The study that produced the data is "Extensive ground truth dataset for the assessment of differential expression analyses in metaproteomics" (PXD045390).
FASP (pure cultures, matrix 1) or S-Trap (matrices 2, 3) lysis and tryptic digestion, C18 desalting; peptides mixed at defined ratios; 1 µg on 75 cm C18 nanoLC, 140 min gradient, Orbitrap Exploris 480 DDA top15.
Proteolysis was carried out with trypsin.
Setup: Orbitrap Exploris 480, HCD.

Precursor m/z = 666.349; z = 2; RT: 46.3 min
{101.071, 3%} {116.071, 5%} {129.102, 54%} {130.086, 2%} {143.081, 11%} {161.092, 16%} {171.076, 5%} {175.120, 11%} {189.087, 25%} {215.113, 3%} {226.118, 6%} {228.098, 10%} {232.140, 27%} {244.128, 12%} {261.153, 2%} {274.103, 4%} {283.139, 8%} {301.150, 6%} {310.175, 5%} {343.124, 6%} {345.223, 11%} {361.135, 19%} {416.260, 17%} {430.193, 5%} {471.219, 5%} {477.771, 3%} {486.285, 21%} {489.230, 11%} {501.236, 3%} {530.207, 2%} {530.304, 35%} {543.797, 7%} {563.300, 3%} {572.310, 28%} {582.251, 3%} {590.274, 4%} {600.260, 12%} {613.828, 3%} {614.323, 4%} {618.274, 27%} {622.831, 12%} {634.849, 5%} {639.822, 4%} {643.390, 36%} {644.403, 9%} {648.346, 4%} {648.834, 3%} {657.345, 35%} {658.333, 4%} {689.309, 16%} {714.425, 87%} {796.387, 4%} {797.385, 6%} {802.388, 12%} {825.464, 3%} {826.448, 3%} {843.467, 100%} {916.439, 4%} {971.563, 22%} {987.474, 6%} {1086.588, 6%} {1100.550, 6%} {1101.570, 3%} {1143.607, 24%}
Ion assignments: 843.467 y8, 714.425 y7, 643.390 y6, 657.345 precursor-H2O++, 530.304 y5, 572.310 y11++, 618.274 b6, 232.140 y2, 189.087 b2, 1143.607 y11, 971.563 y9, 486.285 y9++, 361.135 b4, 416.260 y4, 161.092 a2, 689.309 b7, 600.260 b6-H2O, 622.831 y12++, 802.388 b8, 244.128 int. DK, 489.230 b5, 345.223 y3, 175.120 y1, 228.098 b3-H2O, 543.797 y10++, 987.474 b10, 301.150 int. GDK, 1086.588 y10, 1100.550 b11, 343.124 b4-H2O, 171.076 b2-H2O, 471.219 b5-H2O, 430.193 int. GDKE, 590.274 a6, 916.439 b9, 274.103 int. TGD, 614.323 y12-NH3++, 825.464 y8-H2O, 613.828 y12-H2O++, 215.113 y2-NH3, 477.771 y9-NH3++, 563.300 y11-H2O++, 826.448 y8-NH3
Candidate sequences:
- STGDKEALNAIGR: 99%
Molecular formula: C54H94N18O21
Calculated monoisotopic mass: 1330.6841 Da
Cleavages seen: 12 of 12
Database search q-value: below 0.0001
Measured neutral mass: 1330.683 Da